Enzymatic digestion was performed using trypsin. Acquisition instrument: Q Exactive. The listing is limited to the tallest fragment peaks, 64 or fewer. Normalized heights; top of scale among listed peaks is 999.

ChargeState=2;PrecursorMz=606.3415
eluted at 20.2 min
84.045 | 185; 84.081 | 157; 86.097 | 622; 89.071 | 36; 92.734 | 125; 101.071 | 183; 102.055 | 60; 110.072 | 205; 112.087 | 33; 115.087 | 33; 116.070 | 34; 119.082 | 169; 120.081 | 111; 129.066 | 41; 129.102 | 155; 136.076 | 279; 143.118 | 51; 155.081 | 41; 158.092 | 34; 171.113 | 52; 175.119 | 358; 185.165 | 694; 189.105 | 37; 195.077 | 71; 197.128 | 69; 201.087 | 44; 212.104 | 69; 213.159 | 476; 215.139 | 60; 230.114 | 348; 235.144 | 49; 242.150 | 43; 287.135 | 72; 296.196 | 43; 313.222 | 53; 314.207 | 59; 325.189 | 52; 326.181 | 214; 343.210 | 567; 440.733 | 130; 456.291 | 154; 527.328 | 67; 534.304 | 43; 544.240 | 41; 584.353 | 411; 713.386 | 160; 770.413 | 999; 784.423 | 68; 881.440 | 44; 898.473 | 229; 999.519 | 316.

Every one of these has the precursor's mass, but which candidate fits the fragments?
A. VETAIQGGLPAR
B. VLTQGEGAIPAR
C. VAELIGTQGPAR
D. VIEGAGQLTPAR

B (VLTQGEGAIPAR). Compare the matched b and y ions: 3 for A, 11 for B, 3 for C and 4 for D.

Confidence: 99%
Fragment annotation: 175.119: y1, 343.210: y3, 456.291: y4, 527.328: y5, 584.353: y6, 713.386: y7, 770.413: y8, 898.473: y9, 999.519: y10, 213.159: b2, 314.207: b3, 158.092: y1-17, 326.181: y3-17, 881.440: y9-17, 440.733: y9-18^2, 296.196: b3-18, 185.165: a2, 129.066: int GA, 197.128: int LT-18, 212.104: int TQ-18, 215.139: int LT, 230.114: int TQ, 242.150: int GAI, 287.135: int TQG, 84.045: Imm-E-18, 86.097: Imm-L/I, 101.071: Imm-Q, 102.055: Imm-E, 112.087: Imm-R-17